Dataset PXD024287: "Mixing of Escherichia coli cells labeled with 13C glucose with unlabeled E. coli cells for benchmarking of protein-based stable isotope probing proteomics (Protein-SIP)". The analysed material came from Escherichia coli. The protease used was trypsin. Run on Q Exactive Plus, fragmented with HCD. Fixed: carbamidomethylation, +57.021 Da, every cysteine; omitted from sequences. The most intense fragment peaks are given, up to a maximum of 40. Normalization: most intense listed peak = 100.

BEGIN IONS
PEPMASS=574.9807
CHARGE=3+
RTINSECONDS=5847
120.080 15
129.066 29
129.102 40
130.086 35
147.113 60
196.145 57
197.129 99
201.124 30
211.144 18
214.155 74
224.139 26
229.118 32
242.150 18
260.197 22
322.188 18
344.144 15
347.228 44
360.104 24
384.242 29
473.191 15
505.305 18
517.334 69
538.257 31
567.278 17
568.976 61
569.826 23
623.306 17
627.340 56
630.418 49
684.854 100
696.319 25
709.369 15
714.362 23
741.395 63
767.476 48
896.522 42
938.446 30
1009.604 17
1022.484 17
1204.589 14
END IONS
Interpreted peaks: 147.113 y1, 260.197 y2, 347.228 y3, 517.334 y5, 630.418 y6, 767.476 y7, 384.242 y7^2, 896.522 y8, 1009.604 y9, 505.305 y9^2, 569.826 y10^2, 627.340 y11^2, 684.854 y12^2, 741.395 y13^2, 242.150 b2, 129.102 y1-18, 130.086 y1-17, 224.139 b2-18, 567.278 b5-18, 696.319 b6-18, 938.446 b8-18, 538.257 b9-18^2, 623.306 b11-18^2, 214.155 a2, 568.976 precursor-18^3, 201.124 int IS, 229.118 int LD, 344.144 int LDD, 360.104 int DDE, 473.191 int LDDE
Top hit: QILDDELEHLGISLK
Assignment confidence: 99%
PTMs: none | Chemical formula: C76H127N19O26 | Precursor mass error: +0.2 ppm | Matched intensity: 79% | Backbone bonds with an ion: 12 of 14 | Taxon: Escherichia coli | Neutral mass: 1721.920 Da